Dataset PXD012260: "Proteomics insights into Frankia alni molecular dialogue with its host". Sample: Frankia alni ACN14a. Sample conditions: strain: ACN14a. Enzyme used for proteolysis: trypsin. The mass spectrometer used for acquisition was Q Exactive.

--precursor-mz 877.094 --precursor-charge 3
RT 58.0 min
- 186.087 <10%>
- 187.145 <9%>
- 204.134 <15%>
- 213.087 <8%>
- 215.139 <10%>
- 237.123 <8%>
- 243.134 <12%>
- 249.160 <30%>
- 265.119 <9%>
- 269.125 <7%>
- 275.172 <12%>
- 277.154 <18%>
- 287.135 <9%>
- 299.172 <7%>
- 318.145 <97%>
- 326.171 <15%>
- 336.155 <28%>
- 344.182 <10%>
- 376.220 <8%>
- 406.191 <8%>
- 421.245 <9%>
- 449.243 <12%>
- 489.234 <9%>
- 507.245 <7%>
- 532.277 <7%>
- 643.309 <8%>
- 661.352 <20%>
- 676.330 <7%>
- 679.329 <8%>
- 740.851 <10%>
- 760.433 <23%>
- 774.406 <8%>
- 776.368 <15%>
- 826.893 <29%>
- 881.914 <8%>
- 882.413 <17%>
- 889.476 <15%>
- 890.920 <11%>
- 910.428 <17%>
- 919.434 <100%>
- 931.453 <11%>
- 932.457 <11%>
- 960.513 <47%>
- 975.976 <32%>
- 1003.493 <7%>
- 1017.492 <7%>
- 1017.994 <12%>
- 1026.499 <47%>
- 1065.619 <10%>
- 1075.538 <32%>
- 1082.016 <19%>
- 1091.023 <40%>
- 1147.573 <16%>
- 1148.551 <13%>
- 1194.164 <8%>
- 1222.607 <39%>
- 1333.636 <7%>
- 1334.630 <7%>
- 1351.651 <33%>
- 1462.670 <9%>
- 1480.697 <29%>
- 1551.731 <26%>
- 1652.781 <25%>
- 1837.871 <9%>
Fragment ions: 204.13: y2 +GK, 275.17: y3 +A, 376.22: y4 +T, 760.43: y7 +VRE, 889.48: y8 +E, 960.51: y9 +A, 1075.54: y10 +D, 1222.61: y11 +F, 1351.65: y12 +E, 676.33: y12^2, 1480.70: y13 +E, 740.85: y13^2, 1551.73: y14 +A, 776.37: y14^2, 1652.78: y15 +T, 826.89: y15^2, 890.92: y16^2 +Q, 1837.87: y17 +G, 919.43: y17^2, 975.98: y18^2 +L, 1026.50: y19^2 +T, 1091.02: y20^2 +E, 1147.57: y21^2 +L, 336.16: b3 +ATY, 449.24: b4 +L, 679.33: b6 +ET, 1333.64: y12-H2O, 1334.63: y12-NH3, 881.91: y16-H2O^2, 882.41: y16-NH3^2, 910.43: y17-H2O^2, 1017.49: y19-H2O^2, 1017.99: y19-NH3^2, 1082.02: y20-H2O^2, 318.15: b3-H2O, 774.41: b7-H2O, 421.25: a4, 186.09: internal GQ, 187.15: internal TL-CO, 215.14: internal TL, 237.12: internal TY-CO, 243.13: internal LE, 249.16: internal YL-CO, 265.12: internal TY, 269.13: internal GQT-H2O, 277.15: internal YL, 287.14: internal GQT, 299.17: internal LGQ, 326.17: internal LET-H2O, 344.18: internal LET, 507.25: internal TYLE
Assignment: ATYLETLGQTAEEFDAEVRETAGK - confident, 99%
Modifications: none
Molecular formula: C113H177N29O43
Calculated mass: 2628.2555 Da
Matched intensity: 89%
Cleavages seen: 18 of 23
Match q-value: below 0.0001
Source protein: Trigger factor (tig, Q0RPH4)
Location: 326-349
Taxon: Frankia alni
Neutral mass: 2628.260 Da